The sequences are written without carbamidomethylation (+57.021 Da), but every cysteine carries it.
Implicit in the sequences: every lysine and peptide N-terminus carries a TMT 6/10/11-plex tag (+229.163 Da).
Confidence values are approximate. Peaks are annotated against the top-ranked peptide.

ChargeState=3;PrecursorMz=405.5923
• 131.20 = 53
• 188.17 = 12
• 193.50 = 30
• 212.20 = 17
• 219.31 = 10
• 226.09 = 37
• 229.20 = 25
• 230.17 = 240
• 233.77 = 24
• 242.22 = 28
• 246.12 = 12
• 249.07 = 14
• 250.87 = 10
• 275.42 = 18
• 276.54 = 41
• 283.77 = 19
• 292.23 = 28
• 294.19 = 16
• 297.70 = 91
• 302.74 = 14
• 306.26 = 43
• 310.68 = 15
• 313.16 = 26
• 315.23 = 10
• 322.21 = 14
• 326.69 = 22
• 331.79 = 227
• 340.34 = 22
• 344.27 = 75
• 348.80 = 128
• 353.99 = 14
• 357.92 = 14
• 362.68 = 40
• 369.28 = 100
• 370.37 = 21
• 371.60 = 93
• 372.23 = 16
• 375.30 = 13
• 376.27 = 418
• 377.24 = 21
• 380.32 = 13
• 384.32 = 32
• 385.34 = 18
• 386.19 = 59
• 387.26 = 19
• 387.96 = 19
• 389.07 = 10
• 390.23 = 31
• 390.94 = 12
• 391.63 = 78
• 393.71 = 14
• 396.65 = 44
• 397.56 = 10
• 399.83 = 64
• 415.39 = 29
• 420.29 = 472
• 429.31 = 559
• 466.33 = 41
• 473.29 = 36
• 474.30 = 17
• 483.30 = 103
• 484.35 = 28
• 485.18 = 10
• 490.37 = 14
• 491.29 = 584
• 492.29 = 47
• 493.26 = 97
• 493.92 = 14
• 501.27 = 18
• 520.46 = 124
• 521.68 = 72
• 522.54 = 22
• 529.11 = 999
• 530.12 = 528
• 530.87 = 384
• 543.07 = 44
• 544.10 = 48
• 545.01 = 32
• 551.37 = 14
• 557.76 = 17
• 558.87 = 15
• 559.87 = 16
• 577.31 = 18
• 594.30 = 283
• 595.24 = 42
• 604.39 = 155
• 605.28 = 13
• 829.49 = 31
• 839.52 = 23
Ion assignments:
371.60  y5²⁺ or b5²⁺
376.27  y1
377.24  y1 13C
386.19  b1
387.26  b1 13C
415.39  y6²⁺
420.29  b6²⁺
829.49  y6
839.52  b6
Possible identities:
- RSTPAPK	low, 60%
- RSPPATK	very low, 15%
More than one sequence is compatible with the scan.
Observed mass: 1213.755 Da

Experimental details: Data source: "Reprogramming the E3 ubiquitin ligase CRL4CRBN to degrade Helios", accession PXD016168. The specimen is from Homo sapiens. Conditions of this sample: run type: fraction series; strain: Jurkat; material: cells; health: T-cell acute lymphoblastic leukemia cell line; time: 4 hours; tmt channels: vehicle (DMSO) x3, ALV1 1 µM, ALV2 1 µM; fraction: 7. Digestion enzyme: trypsin. Which instrument and fragmentation? Orbitrap Fusion Lumos and CID. Expect fragment mass errors of up to 0.5 m/z.